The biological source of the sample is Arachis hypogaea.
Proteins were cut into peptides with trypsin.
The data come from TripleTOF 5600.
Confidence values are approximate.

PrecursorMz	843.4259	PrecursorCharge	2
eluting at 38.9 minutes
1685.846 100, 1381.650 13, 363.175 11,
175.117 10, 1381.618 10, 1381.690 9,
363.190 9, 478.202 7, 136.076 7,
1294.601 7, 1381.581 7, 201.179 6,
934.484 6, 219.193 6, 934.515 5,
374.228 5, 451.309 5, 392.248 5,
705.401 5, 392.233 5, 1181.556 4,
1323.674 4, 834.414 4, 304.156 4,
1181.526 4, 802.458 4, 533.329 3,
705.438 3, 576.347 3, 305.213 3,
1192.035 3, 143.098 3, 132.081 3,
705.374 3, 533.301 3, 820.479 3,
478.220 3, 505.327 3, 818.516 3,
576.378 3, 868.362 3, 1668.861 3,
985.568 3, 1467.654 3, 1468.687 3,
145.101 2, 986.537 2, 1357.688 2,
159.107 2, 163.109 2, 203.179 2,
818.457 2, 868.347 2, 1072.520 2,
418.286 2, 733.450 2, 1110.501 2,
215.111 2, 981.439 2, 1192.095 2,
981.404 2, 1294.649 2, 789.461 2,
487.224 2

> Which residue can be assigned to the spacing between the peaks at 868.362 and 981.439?
The gap amounts to 113.077; the matching residue is leucine or isoleucine (L/I) at residue mass 113.084.

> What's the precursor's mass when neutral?
The value is 1684.837 Da, the product of (m/z − 1.00728) and 2.

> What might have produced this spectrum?
1. (+304.21)-SLAEIFQDDMGR (99%)

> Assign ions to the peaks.
1685.846 = precursor; 363.175 = y3; 175.117 = y1; 478.202 = y4; 1294.601 = y11; 392.248 = b1; 705.401 = b4; 1323.674 = b9; 834.414 = precursor-H2O 2+; 1181.526 = y10; 305.213 = whole tag; 505.327 = b2; 868.362 = y7; 1110.501 = y9; 215.111 = y2-NH3; 981.439 = y8

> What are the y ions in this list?
y1, y3, y4, y7, y8, y9, y10 and y11.

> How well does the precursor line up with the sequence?
Taking 843.4271 as the calculated m/z, the error equals -1.5 ppm.

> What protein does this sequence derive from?
PUM-HD domain-containing protein (Ahy_A08g039146, A0A445BVE3), residues 212 to 223; number of other genes with the same peptide: 3.

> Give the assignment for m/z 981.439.
m/z 981.439: y8, the last 8 residues (IFQDDMGR), charge 1+.